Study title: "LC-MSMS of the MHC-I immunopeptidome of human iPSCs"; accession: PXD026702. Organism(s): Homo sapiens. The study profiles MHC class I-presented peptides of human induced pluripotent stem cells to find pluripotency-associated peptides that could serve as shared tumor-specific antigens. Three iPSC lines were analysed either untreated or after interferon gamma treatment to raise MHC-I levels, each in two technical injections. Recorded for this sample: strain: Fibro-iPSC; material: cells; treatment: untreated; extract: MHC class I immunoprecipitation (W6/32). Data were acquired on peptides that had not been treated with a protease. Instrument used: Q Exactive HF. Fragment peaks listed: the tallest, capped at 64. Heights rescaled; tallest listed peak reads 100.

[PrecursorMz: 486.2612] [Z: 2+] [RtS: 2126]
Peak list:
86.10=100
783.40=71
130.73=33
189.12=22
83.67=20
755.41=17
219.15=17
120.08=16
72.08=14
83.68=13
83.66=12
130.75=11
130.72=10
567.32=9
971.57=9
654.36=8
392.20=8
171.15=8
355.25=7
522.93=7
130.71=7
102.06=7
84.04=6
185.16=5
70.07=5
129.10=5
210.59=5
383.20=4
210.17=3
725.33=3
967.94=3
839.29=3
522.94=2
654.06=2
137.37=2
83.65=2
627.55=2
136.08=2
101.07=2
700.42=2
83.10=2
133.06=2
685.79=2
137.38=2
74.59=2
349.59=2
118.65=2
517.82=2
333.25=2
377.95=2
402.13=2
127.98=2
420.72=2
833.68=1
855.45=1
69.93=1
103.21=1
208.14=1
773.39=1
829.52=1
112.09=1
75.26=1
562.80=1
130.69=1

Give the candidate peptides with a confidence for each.
VVRPDSELG
Chance of being right: 0.98

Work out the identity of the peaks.
immonium P 70.07; immonium V 72.08; immonium E-H2O 84.04; immonium L/I 86.10; immonium E 102.06; immonium R-NH3 112.09; a2 171.15; y2 189.12; b3 355.25; b7-H2O 2+ 383.20; b7 2+ 392.20; b5 567.32; b6 654.36; a7 755.41; y7 773.39; b7 783.40

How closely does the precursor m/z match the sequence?
m/z calculated: 486.2615. Resulting error: -0.5 ppm.

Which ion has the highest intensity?
The ion at m/z 86.10 is immonium L/I, corresponding to the immonium ion of leucine or isoleucine.